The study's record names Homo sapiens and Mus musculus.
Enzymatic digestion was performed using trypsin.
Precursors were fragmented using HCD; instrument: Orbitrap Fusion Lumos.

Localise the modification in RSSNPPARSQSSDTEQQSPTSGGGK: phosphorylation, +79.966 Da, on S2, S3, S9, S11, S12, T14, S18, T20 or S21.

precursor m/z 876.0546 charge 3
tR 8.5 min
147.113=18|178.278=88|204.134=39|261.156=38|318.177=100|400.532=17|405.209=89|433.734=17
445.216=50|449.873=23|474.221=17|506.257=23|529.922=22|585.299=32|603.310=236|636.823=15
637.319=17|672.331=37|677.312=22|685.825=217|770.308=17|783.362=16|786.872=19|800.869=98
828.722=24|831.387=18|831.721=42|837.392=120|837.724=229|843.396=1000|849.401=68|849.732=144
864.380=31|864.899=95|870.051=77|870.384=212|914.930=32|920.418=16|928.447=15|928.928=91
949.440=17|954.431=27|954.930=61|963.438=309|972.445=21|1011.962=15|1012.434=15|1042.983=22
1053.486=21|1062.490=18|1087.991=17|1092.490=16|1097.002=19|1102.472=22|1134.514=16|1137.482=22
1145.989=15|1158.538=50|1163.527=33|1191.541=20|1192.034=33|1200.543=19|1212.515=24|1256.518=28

So it is S18: RSSNPPARSQSSDTEQQS[+79.9663]PTSGGGK. There is a fit between y_6 at 506.257, y_7 at 603.310 and b_18^2 at 1012.434 and S18, and none between y_6 at 506.257, y_7 at 603.310 and b_18^2 at 1012.434 and T20. The evidence from y_5 at 405.209, y_6 at 506.257 and y_7 at 603.310 fits S18 and not S21. The ions b_15^2 at 800.869, b_16^2 at 864.899 and b_17^2 at 928.928 fit S18 and not T14.

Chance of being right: 99%
Peak assignments:
m/z 843.40: precursor-H3PO4^3
m/z 963.44: b_18-H3PO4^2
m/z 603.31: y_7
m/z 685.83: b_13^2
m/z 870.38: precursor-NH3^3
m/z 318.18: y_4
m/z 800.87: b_15^2
m/z 864.90: b_16^2
m/z 928.93: b_17^2
m/z 405.21: y_5
m/z 870.05: precursor-H2O^3
m/z 445.22: b_4
m/z 1158.54: y_12-H3PO4
m/z 204.13: y_2
m/z 261.16: y_3
m/z 672.33: y_8-H3PO4
m/z 1192.03: b_24-H3PO4^2 isotope
m/z 585.30: y_7-H2O
m/z 1256.52: y_12
m/z 506.26: y_6
m/z 677.31: b_13-NH3^2
m/z 1102.47: b_20-H2O^2
m/z 1191.54: b_24-H3PO4^2
m/z 1062.49: b_20-H3PO4^2
m/z 147.11: y_1
m/z 770.31: y_8
m/z 433.73: b_8^2
m/z 920.42: b_17-NH3^2
m/z 1134.51: b_22-H3PO4^2
m/z 928.45: y_10-H3PO4
m/z 1011.96: b_19-H3PO4^2
m/z 1012.43: b_18^2
m/z 1145.99: b_21-H2O^2